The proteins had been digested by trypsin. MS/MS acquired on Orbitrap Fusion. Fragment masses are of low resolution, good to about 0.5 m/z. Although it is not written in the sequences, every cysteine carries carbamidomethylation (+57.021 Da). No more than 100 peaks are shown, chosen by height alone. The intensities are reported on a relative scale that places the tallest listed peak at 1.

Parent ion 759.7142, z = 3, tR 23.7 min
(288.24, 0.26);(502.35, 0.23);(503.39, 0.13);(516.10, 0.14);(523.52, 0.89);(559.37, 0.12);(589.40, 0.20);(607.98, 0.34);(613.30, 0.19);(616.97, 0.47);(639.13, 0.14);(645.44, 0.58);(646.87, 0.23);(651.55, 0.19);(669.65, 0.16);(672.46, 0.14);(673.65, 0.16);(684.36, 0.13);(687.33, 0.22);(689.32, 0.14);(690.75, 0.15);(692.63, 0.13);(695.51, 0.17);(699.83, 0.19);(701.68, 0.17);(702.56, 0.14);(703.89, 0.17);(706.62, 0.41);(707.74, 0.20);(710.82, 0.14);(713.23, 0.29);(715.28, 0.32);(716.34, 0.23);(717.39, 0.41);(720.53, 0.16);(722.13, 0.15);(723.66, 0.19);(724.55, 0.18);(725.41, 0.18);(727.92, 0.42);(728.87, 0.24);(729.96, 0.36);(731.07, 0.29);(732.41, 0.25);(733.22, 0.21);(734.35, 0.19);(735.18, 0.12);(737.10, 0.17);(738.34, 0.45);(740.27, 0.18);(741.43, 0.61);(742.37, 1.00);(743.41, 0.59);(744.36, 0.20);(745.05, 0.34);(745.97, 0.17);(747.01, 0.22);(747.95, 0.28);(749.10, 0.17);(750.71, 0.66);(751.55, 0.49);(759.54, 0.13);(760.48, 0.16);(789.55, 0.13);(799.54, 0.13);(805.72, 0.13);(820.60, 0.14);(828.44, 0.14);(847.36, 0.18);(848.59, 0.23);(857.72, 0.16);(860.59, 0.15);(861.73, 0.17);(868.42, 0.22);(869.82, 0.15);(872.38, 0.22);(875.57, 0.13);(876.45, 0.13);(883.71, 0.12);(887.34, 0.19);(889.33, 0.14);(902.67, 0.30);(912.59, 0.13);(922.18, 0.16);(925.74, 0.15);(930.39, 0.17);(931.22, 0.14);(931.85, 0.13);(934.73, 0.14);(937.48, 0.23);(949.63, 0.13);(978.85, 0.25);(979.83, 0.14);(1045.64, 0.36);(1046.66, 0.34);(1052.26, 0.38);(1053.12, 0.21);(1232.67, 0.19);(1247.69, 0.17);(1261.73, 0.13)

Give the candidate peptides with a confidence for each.
1. IRETM[Oxidation]AALQSDPQQQELFR (0.99)

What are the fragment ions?
| m/z | ion |
|---|---|
| 523.52 | y8^2+ |
| 616.97 | b11^2+ |
| 1052.26 | b18^2+ |
| 1045.64 | y8 |
| 607.98 | b11-H2O^2+ |
| 745.05 | y12^2+ |
| 902.67 | b8 |
| 1232.67 | b11 |
| 1247.69 | y10 |
| 922.18 | b16^2+ |
| 857.72 | b15^2+ |
| 820.60 | y6 |
| 516.10 | b9^2+ |
| 559.37 | b10^2+ |

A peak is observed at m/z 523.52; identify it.
Ion: y8^2+. m/z: 523.52. Corresponds to the last 8 residues (PQQQELFR), charge 2+.

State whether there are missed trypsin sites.
1, on the C-terminal side of R2.

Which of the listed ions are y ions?
y6, y8, y10 and y12.